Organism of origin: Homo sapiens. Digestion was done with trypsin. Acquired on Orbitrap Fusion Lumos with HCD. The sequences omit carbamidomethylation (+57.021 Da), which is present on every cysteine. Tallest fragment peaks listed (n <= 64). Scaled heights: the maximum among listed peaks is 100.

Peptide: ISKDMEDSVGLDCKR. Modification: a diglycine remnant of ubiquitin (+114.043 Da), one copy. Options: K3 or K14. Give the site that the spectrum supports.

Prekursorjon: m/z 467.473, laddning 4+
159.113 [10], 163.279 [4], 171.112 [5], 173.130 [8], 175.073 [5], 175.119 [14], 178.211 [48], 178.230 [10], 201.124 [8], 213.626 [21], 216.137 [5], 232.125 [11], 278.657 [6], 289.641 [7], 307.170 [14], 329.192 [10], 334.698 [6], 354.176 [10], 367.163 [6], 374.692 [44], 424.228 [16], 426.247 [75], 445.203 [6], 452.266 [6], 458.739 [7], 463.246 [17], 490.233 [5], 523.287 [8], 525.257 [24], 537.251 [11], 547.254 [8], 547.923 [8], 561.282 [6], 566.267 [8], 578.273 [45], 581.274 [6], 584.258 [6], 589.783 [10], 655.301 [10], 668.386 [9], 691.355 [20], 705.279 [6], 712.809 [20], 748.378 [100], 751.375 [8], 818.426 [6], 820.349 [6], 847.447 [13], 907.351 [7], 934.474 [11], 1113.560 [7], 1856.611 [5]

The observation of y_6^2 at 374.692, y_4 at 578.273 and y_6 at 748.378 is consistent with K3 and inconsistent with K14. The modified residue is K3: ISK[+114.0429]DMEDSVGLDCKR.

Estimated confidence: 0.99
Explained peaks:
| m/z | ion |
|---|---|
| 748.378 | y_6 |
| 578.273 | y_4 |
| 374.692 | y_6^2 |
| 525.257 | y_9^2 |
| 691.355 | y_5 |
| 712.809 | y_12^2 |
| 463.246 | y_3 |
| 424.228 | y_7^2 |
| 175.119 | y_1 |
| 847.447 | y_7 |
| 232.125 | y_3^2 |
| 934.474 | y_8 |
| 655.301 | y_11^2 |
| 589.783 | y_10^2 |
| 201.124 | b_2 |
| 173.130 | a_2 |
| 458.739 | y_8-18^2 |
| 289.641 | y_4^2 |
| 445.203 | internal-SK[+114.0429]D |
| 171.112 | internal-GL |